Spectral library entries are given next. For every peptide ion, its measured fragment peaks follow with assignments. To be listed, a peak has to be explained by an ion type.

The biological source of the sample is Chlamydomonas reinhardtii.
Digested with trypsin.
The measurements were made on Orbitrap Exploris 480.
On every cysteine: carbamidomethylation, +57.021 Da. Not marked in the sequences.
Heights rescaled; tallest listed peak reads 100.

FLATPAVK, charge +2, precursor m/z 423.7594
147.113 33 y1
233.165 82 a2
261.160 19 b2
268.167 12 int PAV
341.184 11 int ATPA
414.272 68 y4
568.346 22 y6-H2O
586.357 100 y6
699.443 28 y7
Certainty: strong

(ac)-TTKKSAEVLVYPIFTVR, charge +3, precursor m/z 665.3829
158.093 22 y1-NH3
175.120 100 y1
227.104 15 b2-H2O
274.189 15 y2
366.725 12 y6++
522.305 21 y4
635.390 14 y5
732.441 84 y6
788.416 27 b7
895.507 41 y7
994.574 48 y8
Certainty: very strong

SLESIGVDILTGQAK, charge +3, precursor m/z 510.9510
157.098 6 int GV
159.078 5 int TG
171.114 5 int IG
173.129 100 a2
183.114 5 b2-H2O
186.088 6 int GQ
187.145 5 int LT-CO
199.071 7 int ES-H2O
200.140 5 y2-H2O
201.124 62 b2
215.139 7 int LT
217.083 6 int ES
218.150 19 y2
229.119 8 int DI
243.135 6 int LE
272.124 11 int GVD
287.135 11 int TGQ
312.156 11 b3-H2O
329.182 8 y3-NH3
330.165 12 b3
346.210 5 y3
358.174 7 int TGQA
385.210 11 int IGVD
399.188 18 b4-H2O
403.230 38 y4
417.198 8 b4
486.267 5 y5-H2O
504.278 98 y5
569.294 7 b6-H2O
587.306 5 b6
599.349 8 y6-H2O
617.363 68 y6
668.367 5 b7-H2O
730.445 10 y7
801.401 8 b8
827.461 7 y8-H2O
845.473 17 y8
983.558 4 y10-H2O
1001.568 9 y10
Certainty: very strong

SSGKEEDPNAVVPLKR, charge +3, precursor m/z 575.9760
158.093 4 y1-NH3
175.072 8 b2
175.119 31 y1
186.088 12 int NA
186.125 7 int GK
212.103 14 int PN
257.180 11 y4++
283.141 15 int PNA
286.188 4 y2-NH3
360.193 7 b4
415.682 7 b8++
416.300 6 y3
472.703 17 b9++
496.325 9 y4-NH3
497.320 7 y9++
508.220 20 b10++
513.352 100 y4
612.420 53 y5
618.275 6 b6
711.489 33 y6
715.292 6 b7-H2O
733.301 39 b7
782.526 15 y7
830.358 6 b8
896.572 7 y8
944.399 9 b9
1015.434 19 b10
1114.506 5 b11
Certainty: very strong